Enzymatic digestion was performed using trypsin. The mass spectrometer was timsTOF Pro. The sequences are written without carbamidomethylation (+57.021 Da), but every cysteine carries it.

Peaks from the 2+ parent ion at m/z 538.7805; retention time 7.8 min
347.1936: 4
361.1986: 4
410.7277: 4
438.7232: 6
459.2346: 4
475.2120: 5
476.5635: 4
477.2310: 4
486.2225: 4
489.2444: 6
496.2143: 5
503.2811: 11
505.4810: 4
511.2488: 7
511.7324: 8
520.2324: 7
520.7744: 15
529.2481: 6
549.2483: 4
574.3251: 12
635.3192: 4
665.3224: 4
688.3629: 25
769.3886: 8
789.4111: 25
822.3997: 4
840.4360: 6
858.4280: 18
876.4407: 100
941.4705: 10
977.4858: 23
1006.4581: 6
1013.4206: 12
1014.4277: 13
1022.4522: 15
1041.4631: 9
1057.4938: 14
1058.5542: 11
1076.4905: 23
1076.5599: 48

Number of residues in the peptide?
11 residues long.

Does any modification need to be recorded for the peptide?
Nope.

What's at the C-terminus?
It is lysine (K).

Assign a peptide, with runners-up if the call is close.
VTSTNAGVEAK
How sure: very strong, 99%
Lower-ranked matches: none found

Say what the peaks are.
347.1936: y3, 438.7232: y9²⁺, 486.2225: b5-NH3, 489.2444: y10²⁺, 503.2811: y5, 574.3251: y6, 688.3629: y7, 789.4111: y8, 858.4280: y9-H2O, 876.4407: y9, 977.4858: y10, 1076.5599: precursor

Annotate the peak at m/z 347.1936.
At m/z 347.1936 the ion is y3, which denotes the last 3 residues (EAK), charge 1+.

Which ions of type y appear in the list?
y3, y5, y6, y7, y8, y9 and y10.